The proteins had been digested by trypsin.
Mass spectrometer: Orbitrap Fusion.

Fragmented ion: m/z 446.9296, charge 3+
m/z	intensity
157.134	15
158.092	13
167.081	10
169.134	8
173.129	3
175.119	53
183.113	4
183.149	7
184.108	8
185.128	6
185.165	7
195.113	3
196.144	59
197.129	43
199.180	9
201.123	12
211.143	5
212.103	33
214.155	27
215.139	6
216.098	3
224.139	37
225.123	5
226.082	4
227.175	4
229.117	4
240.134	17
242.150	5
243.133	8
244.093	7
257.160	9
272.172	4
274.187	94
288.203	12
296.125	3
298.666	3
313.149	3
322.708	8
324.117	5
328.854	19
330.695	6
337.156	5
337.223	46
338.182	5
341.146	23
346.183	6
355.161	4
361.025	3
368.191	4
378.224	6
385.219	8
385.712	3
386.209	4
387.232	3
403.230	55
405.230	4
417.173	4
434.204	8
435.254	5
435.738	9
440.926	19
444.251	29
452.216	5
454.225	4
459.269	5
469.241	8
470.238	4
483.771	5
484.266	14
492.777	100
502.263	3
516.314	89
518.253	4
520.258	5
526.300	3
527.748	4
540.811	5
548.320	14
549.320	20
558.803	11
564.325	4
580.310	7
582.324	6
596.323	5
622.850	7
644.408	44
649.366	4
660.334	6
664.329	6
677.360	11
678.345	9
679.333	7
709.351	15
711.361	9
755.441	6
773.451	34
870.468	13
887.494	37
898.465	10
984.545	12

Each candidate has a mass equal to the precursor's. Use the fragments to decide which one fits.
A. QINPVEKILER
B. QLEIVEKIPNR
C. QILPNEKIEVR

QILPNEKIEVR, labeled C. Per candidate, the matched b and y ions number 4 for A, 4 for B and 14 for C.

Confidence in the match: firm
Fragment matches:
- 492.777: y8++
- 274.187: y2
- 516.314: y4
- 403.230: y3
- 175.119: y1
- 337.223: b3-H2O
- 644.408: y5
- 887.494: y7
- 224.139: b2-H2O
- 773.451: y6
- 212.103: int(PN)
- 444.251: y7++
- 214.155: a2
- 341.146: int(PNE)
- 549.320: y9++
- 440.926: prec-H2O+++
- 328.854: y8+++
- 548.320: b5-H2O
- 484.266: y8-NH3++
- 870.468: y7-NH3
- 158.092: y1-NH3
- 201.123: int(EV-CO)
- 984.545: y8
- 677.360: b6-H2O
- 435.738: y7-NH3++
- 199.180: int(IL-CO)
- 257.160: y2-NH3
- 678.345: b6-NH3
- 469.241: int(PNEK)
- 243.133: int(IE)
- 385.219: y3-H2O
- 184.108: int(PN-CO)
- 322.708: y5++
- 183.149: int(LP-CO)
- 244.093: int(NE)
- 378.224: y6-H2O++
- 755.441: y6-H2O
- 582.324: int(PNEKI)
- 215.139: int(IE-CO)
- 483.771: y8-H2O++
- 211.143: int(LP)
- 225.123: b2-NH3
- 242.150: b2
- 540.811: y9-NH3++
- 227.175: int(IL)
- 226.082: int(NE-H2O)
- 229.117: int(EV)
- 387.232: y6++
- 216.098: int(NE-CO)